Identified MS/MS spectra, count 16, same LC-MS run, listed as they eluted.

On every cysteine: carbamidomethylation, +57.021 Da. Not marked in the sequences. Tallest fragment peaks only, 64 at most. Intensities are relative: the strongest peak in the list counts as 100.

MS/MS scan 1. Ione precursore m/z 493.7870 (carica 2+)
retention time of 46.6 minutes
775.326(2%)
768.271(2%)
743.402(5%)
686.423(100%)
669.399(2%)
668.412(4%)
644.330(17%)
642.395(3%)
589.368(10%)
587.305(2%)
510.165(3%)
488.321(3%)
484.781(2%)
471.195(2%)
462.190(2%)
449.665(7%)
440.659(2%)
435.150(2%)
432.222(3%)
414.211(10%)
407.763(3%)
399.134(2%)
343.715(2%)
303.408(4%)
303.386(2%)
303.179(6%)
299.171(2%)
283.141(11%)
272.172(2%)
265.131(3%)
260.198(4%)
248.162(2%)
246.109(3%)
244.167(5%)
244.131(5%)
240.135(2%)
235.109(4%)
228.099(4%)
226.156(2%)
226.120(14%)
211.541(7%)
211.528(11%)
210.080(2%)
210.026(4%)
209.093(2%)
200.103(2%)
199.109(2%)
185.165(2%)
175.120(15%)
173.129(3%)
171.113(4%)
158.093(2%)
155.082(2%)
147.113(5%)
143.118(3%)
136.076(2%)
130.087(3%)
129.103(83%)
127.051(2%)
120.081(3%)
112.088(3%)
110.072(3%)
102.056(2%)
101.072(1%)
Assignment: GDKPTTIVR
Confidence in the match: 99%
Mods: none | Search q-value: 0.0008 | Protein: Fatty acid-binding protein, muscle (fabp, Q8INK3) | Observed mass: 985.559 Da
Matched peaks: immonium R-NH3 (112.088); y1-NH3 (158.093); y1 (175.120); b3-H2O (283.141); y6++ (343.715); y7++ (407.763); precursor-H2O++ (484.781); y4 (488.321); y5 (589.368); y6-H2O (668.412); y6-NH3 (669.399); y6 (686.423)
Another precursor seems to contribute: SGTVGFQHR (2+, m/z 494.75): b3 (246.109); y4 (587.305); y5 (644.330); y6 (743.402)

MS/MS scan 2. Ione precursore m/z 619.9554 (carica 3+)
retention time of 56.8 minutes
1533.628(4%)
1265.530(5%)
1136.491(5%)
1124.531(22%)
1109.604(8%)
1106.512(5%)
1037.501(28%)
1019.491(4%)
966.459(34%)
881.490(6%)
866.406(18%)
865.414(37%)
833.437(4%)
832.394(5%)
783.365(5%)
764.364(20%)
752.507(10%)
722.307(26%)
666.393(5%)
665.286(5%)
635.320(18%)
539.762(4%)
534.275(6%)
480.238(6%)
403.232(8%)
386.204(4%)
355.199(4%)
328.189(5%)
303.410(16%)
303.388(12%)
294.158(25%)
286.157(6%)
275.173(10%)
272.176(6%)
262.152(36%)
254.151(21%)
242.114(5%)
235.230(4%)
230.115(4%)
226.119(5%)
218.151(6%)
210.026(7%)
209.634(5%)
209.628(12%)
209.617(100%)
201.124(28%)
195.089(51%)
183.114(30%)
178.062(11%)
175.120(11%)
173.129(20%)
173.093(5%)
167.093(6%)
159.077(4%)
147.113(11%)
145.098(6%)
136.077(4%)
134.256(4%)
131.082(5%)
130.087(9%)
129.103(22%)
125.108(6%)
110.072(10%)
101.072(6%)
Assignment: GHVWIEGDNKGNSSDSR
Confidence in the match: 99%
Mods: none | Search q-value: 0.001 | Observed mass: 1856.844 Da
Matched peaks: immonium H (110.072); a2 (167.093); y1 (175.120); b2 (195.089); y2 (262.152); b3 (294.158); b4 (480.238); y6 (665.286); y7 (722.307); y15++ (832.394); y11 (1136.491); y12 (1265.530)

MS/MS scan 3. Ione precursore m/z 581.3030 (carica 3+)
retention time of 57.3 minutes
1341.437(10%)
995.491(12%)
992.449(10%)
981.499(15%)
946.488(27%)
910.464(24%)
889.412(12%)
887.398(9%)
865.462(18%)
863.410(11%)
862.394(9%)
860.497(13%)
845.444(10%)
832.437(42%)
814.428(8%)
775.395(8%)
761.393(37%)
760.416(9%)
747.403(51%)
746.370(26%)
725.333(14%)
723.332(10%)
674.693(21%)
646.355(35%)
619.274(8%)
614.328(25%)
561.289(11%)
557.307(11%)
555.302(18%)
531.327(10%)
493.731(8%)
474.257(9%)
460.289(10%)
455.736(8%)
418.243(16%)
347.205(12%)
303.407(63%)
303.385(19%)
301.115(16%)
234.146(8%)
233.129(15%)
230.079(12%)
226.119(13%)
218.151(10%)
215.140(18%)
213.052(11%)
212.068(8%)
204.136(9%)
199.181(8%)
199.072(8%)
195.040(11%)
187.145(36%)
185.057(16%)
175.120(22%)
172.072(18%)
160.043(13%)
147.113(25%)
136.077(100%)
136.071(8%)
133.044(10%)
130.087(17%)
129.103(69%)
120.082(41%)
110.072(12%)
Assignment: KTGQAAGFAYTDANKAK
Confidence in the match: 99%
Mods: none | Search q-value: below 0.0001 | Protein: Cytochrome c-2 (Cyt-c-p, P84029) | Observed mass: 1740.887 Da
Matched peaks: immonium F (120.082); y1-H2O (129.103); y1-NH3 (130.087); immonium Y (136.077); y1 (147.113); y2 (218.151); int(DAN) (301.115); y8++ (455.736); y4 (460.289); y5 (531.327); b6 (557.307); b7 (614.328); y6 (646.355); y7 (747.403); b8 (761.393); b9-H2O (814.428); b9 (832.437); y8 (910.464); y9 (981.499); b10 (995.491)
Another precursor seems to contribute: TITVGQSPTEK (2+, m/z 580.81): b2 (215.140); y4 (474.257); y5 (561.289); y7 (746.370); y8 (845.444); y9 (946.488)

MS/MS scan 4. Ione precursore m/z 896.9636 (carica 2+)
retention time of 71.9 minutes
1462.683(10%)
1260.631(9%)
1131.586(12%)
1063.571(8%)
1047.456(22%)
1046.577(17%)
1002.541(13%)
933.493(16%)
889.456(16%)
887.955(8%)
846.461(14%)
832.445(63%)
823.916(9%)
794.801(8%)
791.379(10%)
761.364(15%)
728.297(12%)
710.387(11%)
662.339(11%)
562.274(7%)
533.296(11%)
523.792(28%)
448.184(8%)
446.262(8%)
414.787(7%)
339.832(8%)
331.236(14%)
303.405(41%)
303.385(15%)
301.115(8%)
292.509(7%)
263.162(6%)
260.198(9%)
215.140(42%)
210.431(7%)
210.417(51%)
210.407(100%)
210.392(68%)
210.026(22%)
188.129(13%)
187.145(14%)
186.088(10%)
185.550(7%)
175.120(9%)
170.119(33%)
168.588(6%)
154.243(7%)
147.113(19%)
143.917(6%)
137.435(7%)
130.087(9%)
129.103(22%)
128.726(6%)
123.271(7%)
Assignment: FREEAQKLEESDALK
Confidence in the match: 99%
Mods: none | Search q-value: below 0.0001 | Observed mass: 1791.913 Da
Matched peaks: y1-H2O (129.103); y1-NH3 (130.087); y1 (147.113); y2 (260.198); y3 (331.236); y4 (446.262); y5 (533.296); y6 (662.339); b6 (761.364); y7 (791.379); b14++ (823.916); precursor-H2O++ (887.955); b7 (889.456); b8 (1002.541); b9 (1131.586); b10 (1260.631); b12 (1462.683)

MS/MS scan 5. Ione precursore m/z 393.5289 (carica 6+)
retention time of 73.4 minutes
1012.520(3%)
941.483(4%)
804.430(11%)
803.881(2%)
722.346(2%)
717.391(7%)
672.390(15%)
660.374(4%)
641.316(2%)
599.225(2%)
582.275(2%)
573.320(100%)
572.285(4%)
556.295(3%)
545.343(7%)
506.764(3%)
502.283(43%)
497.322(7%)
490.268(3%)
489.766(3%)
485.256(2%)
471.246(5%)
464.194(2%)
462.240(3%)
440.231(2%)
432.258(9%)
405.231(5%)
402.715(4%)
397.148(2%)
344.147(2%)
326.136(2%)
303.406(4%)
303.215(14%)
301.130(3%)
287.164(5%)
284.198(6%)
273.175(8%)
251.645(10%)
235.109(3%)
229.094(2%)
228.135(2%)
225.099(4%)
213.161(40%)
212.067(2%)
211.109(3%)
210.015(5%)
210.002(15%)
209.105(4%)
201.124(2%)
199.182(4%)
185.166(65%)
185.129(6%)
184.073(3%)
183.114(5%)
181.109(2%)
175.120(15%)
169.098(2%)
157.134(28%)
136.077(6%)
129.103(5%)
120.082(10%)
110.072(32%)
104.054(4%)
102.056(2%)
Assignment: ALLNNSHYYHMAHSGDLEKR
Confidence in the match: 99%
Mods: none | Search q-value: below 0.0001 | Protein: Dihydrolipoyl dehydrogenase (Dld, Q9VVL7) | Observed mass: 2355.130 Da
Matched peaks: immonium E (102.056); immonium M (104.054); immonium H (110.072); immonium Y (136.077); a2 (157.134); y1 (175.120); b2 (185.129); y4++ (273.175); y2 (303.215); int(HSGD) (397.148); y7++ (402.715); y3 (432.258); y8-H2O++ (462.240); int(HYY) (464.194); y8++ (471.246); y9++ (506.764); y4 (545.343); y10++ (572.285); y5 (660.374); y6 (717.391); y12++ (722.346); y13++ (803.881); y7 (804.430); y8 (941.483); y9 (1012.520)
Another precursor seems to contribute: LVAPMVR (2+, m/z 393.24): b2 (213.161); b3 (284.198); y3 (405.231); y4 (502.283); y5 (573.320); y6 (672.390)

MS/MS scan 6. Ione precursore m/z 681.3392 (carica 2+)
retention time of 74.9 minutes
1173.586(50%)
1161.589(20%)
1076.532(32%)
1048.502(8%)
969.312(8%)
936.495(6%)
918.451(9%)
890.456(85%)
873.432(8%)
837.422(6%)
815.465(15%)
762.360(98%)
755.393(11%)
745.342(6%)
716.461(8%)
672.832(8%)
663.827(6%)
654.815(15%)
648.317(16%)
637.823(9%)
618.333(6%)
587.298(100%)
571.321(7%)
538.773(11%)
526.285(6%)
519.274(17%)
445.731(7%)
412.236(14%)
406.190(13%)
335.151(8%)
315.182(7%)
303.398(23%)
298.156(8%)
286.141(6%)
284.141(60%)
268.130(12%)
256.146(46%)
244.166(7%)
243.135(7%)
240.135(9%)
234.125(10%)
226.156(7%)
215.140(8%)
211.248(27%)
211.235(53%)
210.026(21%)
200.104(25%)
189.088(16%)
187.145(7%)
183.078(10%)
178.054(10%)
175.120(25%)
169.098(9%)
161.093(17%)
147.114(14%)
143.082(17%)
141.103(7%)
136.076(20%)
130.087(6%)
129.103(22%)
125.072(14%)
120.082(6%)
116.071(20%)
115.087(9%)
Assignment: STPWKNELACR
Confidence in the match: 99%
Mods: only the fixed ones | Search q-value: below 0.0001 | Protein: Leucine-rich PPR motif-containing protein, mitochondrial (bsf, Q9VJ86) | Observed mass: 1360.664 Da
Matched peaks: a2 (161.093); y1 (175.120); b2 (189.088); int(EL-CO) (215.140); int(EL) (243.135); int(PW-CO) (256.146); b3-H2O (268.130); int(PW) (284.141); b3 (286.141); int(WK) (315.182); y2 (335.151); y3 (406.190); int(PWK) (412.236); y7++ (445.731); y4 (519.274); y8++ (538.773); y9++ (587.298); y10++ (637.823); y5 (648.317); y6 (762.360); y7-NH3 (873.432); y7 (890.456); y8 (1076.532); y9 (1173.586)

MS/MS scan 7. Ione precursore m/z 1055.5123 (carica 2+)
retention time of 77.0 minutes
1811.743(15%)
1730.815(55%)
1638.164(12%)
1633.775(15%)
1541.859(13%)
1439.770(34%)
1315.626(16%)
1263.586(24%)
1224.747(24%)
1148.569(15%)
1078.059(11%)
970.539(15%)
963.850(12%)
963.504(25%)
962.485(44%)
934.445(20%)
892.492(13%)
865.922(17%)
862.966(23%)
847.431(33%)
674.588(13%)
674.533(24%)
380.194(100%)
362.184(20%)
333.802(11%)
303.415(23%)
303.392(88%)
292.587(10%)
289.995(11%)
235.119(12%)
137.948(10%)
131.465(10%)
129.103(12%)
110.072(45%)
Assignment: LEHPGGEESLVDEAGRDATK
Confidence in the match: 90%
Mods: none | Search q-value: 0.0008 | Observed mass: 2109.010 Da
Matched peaks: immonium H (110.072); y1-H2O (129.103); int(HP) (235.119); b3-H2O (362.184); b3 (380.194); y8 (847.431); y17++ (865.922); y18++ (934.445); b11 (1148.569); b12 (1263.586); y16 (1633.775); y17 (1730.815)

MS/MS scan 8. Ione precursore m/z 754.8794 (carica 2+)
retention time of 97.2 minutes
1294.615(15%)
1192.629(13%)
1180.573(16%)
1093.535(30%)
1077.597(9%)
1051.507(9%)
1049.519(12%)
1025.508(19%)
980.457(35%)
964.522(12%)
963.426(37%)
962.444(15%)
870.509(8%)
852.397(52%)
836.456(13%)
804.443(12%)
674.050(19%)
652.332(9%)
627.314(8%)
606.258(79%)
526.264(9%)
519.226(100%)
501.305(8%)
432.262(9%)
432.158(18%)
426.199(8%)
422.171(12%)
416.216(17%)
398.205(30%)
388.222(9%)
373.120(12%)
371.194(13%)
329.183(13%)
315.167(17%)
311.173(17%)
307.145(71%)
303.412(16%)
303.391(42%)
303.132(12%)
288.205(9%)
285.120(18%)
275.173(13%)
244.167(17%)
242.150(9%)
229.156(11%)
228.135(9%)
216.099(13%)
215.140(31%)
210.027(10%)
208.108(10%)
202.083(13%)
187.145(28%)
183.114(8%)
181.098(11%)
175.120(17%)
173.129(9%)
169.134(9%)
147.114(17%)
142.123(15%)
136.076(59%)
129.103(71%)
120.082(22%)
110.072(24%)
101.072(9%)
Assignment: LTNSLQVFSPDCK
Confidence in the match: 99%
Mods: only the fixed ones | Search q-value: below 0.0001 | Protein: RE39339p (Pdpr, Q8MQN6) | Observed mass: 1507.744 Da
Matched peaks: immonium Q (101.072); immonium F (120.082); y1-H2O (129.103); y1 (147.114); a2 (187.145); int(NS) (202.083); b2 (215.140); int(TN) (216.099); int(QV) (228.135); int(LQ) (242.150); int(TNS-H2O) (285.120); int(TNS) (303.132); y2 (307.145); b3-H2O (311.173); int(NSL) (315.167); b3 (329.183); int(PDC) (373.120); a4 (388.222); b4-H2O (398.205); b4 (416.216); y3 (422.171); y4 (519.226); y5 (606.258); y7 (852.397); y8-H2O (962.444); y8-NH3 (963.426); y8 (980.457); y9 (1093.535); y10 (1180.573); y11 (1294.615)

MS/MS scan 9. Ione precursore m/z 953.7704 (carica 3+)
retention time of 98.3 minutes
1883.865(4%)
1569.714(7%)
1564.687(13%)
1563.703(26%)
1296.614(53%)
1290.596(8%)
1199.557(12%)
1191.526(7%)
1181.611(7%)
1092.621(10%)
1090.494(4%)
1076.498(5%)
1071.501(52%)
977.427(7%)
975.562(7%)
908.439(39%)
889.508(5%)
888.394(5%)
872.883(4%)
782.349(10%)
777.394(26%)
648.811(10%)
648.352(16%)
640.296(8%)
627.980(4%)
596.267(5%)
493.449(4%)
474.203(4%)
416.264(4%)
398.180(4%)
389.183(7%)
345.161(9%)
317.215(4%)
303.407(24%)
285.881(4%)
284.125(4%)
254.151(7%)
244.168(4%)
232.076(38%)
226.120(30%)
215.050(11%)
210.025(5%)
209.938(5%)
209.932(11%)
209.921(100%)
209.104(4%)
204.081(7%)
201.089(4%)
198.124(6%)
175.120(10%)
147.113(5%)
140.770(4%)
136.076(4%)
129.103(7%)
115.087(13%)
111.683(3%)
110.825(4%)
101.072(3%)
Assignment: ACIEAGTHHVDVSGEPQYMETMQLR
Confidence in the match: 99%
Mods: only the fixed ones | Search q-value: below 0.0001 | Protein: RH49330p (Sccpdh2, Q9VG81) | Observed mass: 2858.289 Da
Matched peaks: immonium Q (101.072); immonium Y (136.076); y1 (175.120); int(PQ-CO) (198.124); int(EA) (201.089); a2 (204.081); int(PQ) (226.120); b2 (232.076); int(GEP) (284.125); b3 (345.161); int(PQY) (389.183); y3 (416.264); b4 (474.203); b11++ (596.267); y10-NH3++ (640.296); y5 (648.352); y10++ (648.811); y6 (777.394); b15++ (782.349); y7 (908.439); b9 (977.427); y8 (1071.501); b10 (1076.498); b11 (1191.526); y9 (1199.557); b12 (1290.596); y10 (1296.614); b15 (1563.703); y13 (1569.714)

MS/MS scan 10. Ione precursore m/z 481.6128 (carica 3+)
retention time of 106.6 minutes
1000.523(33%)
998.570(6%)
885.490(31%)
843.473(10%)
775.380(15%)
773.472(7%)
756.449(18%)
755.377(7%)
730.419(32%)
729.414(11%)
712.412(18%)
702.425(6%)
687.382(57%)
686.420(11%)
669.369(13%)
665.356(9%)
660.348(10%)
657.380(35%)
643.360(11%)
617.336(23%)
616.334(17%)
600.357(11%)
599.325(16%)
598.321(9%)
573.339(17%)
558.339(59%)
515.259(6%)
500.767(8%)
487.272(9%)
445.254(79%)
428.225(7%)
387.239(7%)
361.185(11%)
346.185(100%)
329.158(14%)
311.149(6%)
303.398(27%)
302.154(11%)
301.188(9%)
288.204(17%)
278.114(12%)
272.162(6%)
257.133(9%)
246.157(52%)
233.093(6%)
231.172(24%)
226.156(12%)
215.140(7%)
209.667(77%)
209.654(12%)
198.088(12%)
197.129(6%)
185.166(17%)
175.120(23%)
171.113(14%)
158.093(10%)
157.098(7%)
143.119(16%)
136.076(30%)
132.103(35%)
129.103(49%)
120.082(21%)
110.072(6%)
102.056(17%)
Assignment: GKGLMIGVELVGNR
Confidence in the match: 98%
Mods: none | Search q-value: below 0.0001 | Observed mass: 1441.817 Da
Matched peaks: immonium E (102.056); y1-NH3 (158.093); y1 (175.120); int(GLM) (302.154); y3-NH3 (329.158); y3 (346.185); y4-NH3 (428.225); y4 (445.254); b5 (487.272); y5 (558.339); b6 (600.357); b7 (657.380); y6-H2O (669.369); y6 (687.382); b8 (756.449); y8 (843.473); b9 (885.490); b10 (998.570)
Another precursor seems to contribute: IGTGLPKDWLDAR (3+, m/z 481.27): b2 (171.113); y2 (246.157); b3 (272.162); y3 (361.185); y5 (660.348); y6 (775.380); y8 (1000.523)

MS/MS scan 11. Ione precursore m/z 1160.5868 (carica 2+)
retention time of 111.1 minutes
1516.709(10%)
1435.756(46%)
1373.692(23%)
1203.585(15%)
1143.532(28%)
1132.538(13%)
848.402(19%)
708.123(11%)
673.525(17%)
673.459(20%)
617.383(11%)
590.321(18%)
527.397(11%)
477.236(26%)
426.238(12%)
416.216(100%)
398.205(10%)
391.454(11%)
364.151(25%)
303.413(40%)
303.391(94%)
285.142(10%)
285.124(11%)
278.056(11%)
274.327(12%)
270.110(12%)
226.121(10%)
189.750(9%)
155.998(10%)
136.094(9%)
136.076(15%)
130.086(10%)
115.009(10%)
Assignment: AEYILEEVGIACNKNTVPGDK
Confidence in the match: 90%
Mods: only the fixed ones | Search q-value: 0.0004 | Observed mass: 2319.159 Da
Matched peaks: y1-NH3 (130.086); immonium Y (136.076); int(PGD) (270.110); b3 (364.151); y4-H2O (398.205); y4 (416.216); b4 (477.236); b5 (590.321); b7 (848.402); y10 (1132.538); y11 (1203.585); y13 (1373.692)

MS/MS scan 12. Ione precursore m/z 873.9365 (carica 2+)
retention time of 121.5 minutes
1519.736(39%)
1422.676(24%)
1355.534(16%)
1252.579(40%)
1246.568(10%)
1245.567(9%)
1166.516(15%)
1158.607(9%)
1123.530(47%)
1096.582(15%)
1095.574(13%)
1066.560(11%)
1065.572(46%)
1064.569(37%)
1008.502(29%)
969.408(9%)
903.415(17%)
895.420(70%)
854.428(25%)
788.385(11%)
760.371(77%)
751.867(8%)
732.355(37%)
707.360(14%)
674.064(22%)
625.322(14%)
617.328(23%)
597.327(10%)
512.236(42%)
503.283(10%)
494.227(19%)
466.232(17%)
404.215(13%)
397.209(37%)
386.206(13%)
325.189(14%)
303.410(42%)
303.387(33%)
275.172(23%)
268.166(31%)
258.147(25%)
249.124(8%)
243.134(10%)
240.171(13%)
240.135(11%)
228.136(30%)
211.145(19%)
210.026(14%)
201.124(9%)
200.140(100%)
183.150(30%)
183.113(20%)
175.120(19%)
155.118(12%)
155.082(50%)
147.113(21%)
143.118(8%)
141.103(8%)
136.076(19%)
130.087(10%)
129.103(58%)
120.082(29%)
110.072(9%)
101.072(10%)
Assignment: NLPGLEDIYDNVEQK
Confidence in the match: 99%
Mods: none | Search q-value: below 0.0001 | Observed mass: 1745.858 Da
Matched peaks: immonium Q (101.072); y1-H2O (129.103); y1-NH3 (130.087); immonium Y (136.076); y1 (147.113); int(PG) (155.082); int(LP-CO) (183.150); a2 (200.140); int(LP) (211.145); b2 (228.136); int(LE) (243.134); y2-NH3 (258.147); int(LPG) (268.166); y2 (275.172); b3 (325.189); y3-H2O (386.206); int(PGLE) (397.209); y3 (404.215); y4 (503.283); int(PGLED) (512.236); y5 (617.328); int(PGLEDI) (625.322); y6 (732.355); y13++ (760.371); y7 (895.420); y8 (1008.502); y9 (1123.530); y10 (1252.579); y12 (1422.676); y13 (1519.736)

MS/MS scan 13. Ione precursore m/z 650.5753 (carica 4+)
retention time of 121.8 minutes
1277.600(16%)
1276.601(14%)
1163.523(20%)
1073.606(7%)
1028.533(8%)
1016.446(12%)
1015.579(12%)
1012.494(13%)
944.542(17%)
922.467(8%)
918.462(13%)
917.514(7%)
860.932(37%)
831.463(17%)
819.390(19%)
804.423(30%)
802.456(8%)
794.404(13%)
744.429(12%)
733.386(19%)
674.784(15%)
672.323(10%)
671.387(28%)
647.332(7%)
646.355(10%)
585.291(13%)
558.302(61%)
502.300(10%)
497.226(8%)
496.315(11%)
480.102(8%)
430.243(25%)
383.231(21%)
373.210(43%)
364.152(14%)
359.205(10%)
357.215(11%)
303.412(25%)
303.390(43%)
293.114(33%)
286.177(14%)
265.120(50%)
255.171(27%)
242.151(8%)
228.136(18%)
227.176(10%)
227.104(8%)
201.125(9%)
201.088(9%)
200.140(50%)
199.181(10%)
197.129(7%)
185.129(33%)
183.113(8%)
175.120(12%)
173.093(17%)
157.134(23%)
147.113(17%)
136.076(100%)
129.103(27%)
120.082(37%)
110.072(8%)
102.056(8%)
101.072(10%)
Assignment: YEAIVPLFHSNHCIVFSPDPEK
Confidence in the match: 90%
Mods: only the fixed ones | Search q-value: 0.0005 | Protein: Large ribosomal subunit protein uL10m (mRpL10, Q9VPL3) | Observed mass: 2598.272 Da
Matched peaks: immonium E (102.056); immonium H (110.072); immonium F (120.082); y1-H2O (129.103); immonium Y (136.076); y1 (147.113); a2 (265.120); b2 (293.114); b3 (364.152); y3 (373.210); y5 (585.291); y6 (672.323); y7 (819.390); y8 (918.462); y17++ (1012.494)

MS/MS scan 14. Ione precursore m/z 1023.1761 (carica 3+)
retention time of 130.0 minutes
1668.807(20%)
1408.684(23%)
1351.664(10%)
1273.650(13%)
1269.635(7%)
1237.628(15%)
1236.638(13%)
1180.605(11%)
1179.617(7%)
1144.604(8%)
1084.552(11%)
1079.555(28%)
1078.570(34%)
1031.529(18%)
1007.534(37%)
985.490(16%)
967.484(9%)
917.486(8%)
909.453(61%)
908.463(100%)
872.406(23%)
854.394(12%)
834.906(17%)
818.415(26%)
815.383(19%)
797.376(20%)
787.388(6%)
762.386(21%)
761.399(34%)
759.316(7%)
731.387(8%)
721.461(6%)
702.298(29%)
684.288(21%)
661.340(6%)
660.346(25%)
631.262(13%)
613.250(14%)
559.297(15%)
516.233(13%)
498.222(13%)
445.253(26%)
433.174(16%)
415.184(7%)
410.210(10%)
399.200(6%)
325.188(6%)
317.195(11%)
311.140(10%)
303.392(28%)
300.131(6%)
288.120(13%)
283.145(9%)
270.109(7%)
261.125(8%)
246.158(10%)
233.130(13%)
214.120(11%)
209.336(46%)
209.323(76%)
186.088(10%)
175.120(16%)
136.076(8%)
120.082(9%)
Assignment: FYVIDQASASSDPVQSVELNVSNLQNSR
Confidence in the match: 90%
Mods: none | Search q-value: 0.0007 | Observed mass: 3066.506 Da
Matched peaks: immonium F (120.082); immonium Y (136.076); y1 (175.120); a2 (283.145); b2 (311.140); b3 (410.210); y6 (731.387); y7 (818.415); y8 (917.486); y9 (1031.529); y10 (1144.604); y11 (1273.650)

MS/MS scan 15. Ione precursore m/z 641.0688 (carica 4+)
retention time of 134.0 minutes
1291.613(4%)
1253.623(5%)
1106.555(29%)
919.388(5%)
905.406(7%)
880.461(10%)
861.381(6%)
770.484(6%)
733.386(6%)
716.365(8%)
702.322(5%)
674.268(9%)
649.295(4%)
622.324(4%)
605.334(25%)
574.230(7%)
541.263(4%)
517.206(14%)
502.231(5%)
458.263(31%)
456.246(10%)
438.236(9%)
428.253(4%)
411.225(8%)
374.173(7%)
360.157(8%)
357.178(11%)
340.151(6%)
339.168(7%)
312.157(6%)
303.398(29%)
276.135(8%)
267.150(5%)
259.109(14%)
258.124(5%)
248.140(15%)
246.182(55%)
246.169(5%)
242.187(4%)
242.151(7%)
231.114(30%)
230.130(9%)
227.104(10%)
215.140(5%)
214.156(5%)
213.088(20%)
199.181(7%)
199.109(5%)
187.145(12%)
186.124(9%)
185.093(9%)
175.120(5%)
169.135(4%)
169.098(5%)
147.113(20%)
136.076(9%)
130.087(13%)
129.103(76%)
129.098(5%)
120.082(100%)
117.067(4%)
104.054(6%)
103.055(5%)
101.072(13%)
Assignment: QFGSDGKTDMLKFPEFQFPDVK
Confidence in the match: 90%
Mods: none | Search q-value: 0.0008 | Protein: ATP synthase-coupling factor 6, mitochondrial (ATPsynCF6, Q24407) | Observed mass: 2560.246 Da
Matched peaks: a1 (101.072); immonium M (104.054); immonium F (120.082); y1-H2O (129.103); y1-NH3 (130.087); y1 (147.113); int(PD-CO) (185.093); int(GK) (186.124); int(PE-CO) (199.109); int(PD) (213.088); int(PE) (227.104); int(LK) (242.187); y2 (246.182); a2 (248.140); b2-H2O (258.124); b2-NH3 (259.109); b2 (276.135); int(PDV) (312.157); int(FPD) (360.157); int(FPE) (374.173); y4 (458.263); int(PEFQ) (502.231); b5-H2O (517.206); b6-H2O (574.230); y5 (605.334); b7-H2O (702.322); y6-NH3 (716.365); y6 (733.386); y7 (880.461); b9-NH3 (919.388); y9 (1106.555); y10 (1253.623); b12-NH3 (1291.613)

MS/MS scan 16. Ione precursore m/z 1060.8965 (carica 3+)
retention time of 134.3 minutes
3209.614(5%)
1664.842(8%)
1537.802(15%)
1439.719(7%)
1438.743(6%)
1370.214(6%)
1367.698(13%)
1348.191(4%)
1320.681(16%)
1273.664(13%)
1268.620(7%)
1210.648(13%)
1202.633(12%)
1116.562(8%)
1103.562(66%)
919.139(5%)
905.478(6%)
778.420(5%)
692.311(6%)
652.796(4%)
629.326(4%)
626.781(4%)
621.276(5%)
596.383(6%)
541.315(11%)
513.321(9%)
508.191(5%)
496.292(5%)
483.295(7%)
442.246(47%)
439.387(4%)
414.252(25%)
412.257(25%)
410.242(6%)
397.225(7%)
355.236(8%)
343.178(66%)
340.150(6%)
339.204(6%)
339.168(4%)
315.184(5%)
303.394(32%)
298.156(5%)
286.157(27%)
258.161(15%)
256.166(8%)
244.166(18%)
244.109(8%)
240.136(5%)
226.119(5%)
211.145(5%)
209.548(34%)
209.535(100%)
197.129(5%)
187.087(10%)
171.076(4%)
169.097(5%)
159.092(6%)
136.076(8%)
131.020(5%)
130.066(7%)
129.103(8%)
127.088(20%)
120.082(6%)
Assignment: VWGVVPLQATIGSHAEYVAVPSYCLAPAPK
Confidence in the match: 90%
Mods: only the fixed ones | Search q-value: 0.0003 | Protein: NAD(P)H oxidoreductase RTN4IP1, mitochondrial (Rtn4ip1, Q8IPZ3) | Observed mass: 3179.668 Da
Matched peaks: y1-H2O (129.103); immonium Y (136.076); immonium W (159.092); int(AP) (169.097); int(VP) (197.129); int(PL) (211.145); int(APA) (240.136); int(WG) (244.109); y2 (244.166); int(GVV) (256.166); a2 (258.161); b2 (286.157); a3 (315.184); int(PLQ) (339.204); b3 (343.178); int(PLQA) (410.242); y4 (412.257); a4 (414.252); b4 (442.246); y5 (483.295); int(PSYC) (508.191); a5 (513.321); b5 (541.315); y6 (596.383); int(PSYCL) (621.276); int(PSYCLA) (692.311); y10 (1103.562); y11 (1202.633); y12 (1273.664); y25++ (1320.681); y26++ (1370.214); y15 (1664.842)

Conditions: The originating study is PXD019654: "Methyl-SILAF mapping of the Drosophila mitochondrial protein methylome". Taxon: Drosophila melanogaster. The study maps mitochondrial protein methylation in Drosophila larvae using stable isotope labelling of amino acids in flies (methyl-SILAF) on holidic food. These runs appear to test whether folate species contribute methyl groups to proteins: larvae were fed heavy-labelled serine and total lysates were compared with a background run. Peptides were generated by digestion with trypsin. Dissociation method: HCD.